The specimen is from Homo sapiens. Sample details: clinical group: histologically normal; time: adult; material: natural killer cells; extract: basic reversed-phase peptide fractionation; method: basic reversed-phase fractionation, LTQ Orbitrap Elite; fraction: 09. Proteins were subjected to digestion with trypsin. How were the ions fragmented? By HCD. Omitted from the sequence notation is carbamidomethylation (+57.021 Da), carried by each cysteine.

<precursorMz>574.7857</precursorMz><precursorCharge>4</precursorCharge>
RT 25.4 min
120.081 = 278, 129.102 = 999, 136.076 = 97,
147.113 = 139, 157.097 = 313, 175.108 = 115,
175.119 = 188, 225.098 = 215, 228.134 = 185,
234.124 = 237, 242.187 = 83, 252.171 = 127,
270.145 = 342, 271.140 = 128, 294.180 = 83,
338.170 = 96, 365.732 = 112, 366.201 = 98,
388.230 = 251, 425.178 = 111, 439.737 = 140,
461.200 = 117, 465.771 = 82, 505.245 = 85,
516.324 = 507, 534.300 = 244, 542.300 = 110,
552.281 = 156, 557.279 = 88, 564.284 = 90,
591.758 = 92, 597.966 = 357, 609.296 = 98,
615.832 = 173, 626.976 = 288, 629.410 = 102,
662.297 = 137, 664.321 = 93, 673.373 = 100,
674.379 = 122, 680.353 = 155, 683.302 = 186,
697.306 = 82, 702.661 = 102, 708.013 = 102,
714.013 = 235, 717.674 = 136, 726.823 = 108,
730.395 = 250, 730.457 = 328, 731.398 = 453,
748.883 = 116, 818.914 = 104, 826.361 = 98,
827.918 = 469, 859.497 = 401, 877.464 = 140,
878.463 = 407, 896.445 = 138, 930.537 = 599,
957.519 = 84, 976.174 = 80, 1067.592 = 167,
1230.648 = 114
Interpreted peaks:
175.119 → y1 +R
388.230 → y3 +NV
516.324 → y4 +K
629.410 → y5 +I
730.457 → y6 +T
365.732 → y6++
859.497 → y7 +E
930.537 → y8 +A
465.771 → y8++
1067.592 → y9 +H
534.300 → y9++
1230.648 → y10 +Y
615.832 → y10++
680.353 → y11++ +E
748.883 → y12++ +H
827.918 → y14++ +GT
552.281 → y14+++
896.445 → y15++ +H
597.966 → y15+++
626.976 → y16+++ +S
714.013 → y18+++ +NF
157.097 → b1 +(+43.01)-L
271.140 → b2 +N
505.245 → b4 +FS
708.013 → b18+++
818.914 → y14-H2O++
129.102 → a1
225.098 → internal SH
242.187 → internal IK
425.178 → internal GTHE
120.081 → immonium F
136.076 → immonium Y
Proposed peptide: (+43.01)-LNFSHGTHEYHAETIKNVR (prob. 99%)
PTMs: carbamylation on the N-terminus
Molecular formula: C100H150N32O31
Theoretical neutral mass: 2295.1145 Da
Precursor mass error: -0.3 ppm
Matched intensity: 62%
Cleavages seen: 16 of 18
From protein: Pyruvate kinase PKM (PKM, P14618)
Precursor neutral mass: 2295.114 Da